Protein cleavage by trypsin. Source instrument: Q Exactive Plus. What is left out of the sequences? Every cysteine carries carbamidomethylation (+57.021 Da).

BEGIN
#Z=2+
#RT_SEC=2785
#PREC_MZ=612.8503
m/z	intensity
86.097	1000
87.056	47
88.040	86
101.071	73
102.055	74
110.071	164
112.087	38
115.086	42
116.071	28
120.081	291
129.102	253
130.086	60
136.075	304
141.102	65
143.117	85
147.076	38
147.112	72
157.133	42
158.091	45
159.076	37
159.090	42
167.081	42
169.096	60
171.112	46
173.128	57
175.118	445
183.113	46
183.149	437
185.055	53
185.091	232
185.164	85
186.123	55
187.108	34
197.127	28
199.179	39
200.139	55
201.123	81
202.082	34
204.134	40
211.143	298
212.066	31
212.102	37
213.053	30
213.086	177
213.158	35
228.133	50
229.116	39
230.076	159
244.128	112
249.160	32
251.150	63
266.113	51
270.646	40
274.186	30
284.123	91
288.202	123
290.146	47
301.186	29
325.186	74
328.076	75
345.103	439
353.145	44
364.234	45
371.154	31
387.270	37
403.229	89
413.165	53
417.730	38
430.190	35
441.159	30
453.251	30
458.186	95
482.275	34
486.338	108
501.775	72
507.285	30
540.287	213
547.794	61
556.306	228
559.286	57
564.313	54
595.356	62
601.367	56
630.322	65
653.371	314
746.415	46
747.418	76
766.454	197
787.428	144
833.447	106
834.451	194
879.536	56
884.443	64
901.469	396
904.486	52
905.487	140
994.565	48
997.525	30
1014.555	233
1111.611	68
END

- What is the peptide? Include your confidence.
  IPLNGEDVLVR
How sure: 0.99

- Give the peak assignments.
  [(86.097, "L/I immonium"), (87.056, "N immonium"), (88.040, "D immonium"), (102.055, "E immonium"), (112.087, "R-NH3 immonium"), (158.091, "y1-NH3"), (175.118, "y1"), (183.149, "a2"), (211.143, "b2"), (274.186, "y2"), (301.186, "y5++"), (325.186, "int(PLN)"), (387.270, "y3"), (486.338, "y4"), (547.794, "y10-NH3++"), (556.306, "y10++"), (601.367, "y5"), (787.428, "y7"), (884.443, "y8-NH3"), (901.469, "y8"), (997.525, "y9-NH3"), (1014.555, "y9"), (1111.611, "y10")]

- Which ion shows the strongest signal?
  The peak at m/z 86.097 is the ion L/I immonium, which here means the immonium ion of leucine or isoleucine.

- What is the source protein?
  Uncharacterized protein (PHATRDRAFT_47134, B7G2L2), residues 601 to 611.

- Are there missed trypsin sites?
  Zero missed sites.

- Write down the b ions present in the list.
  b2.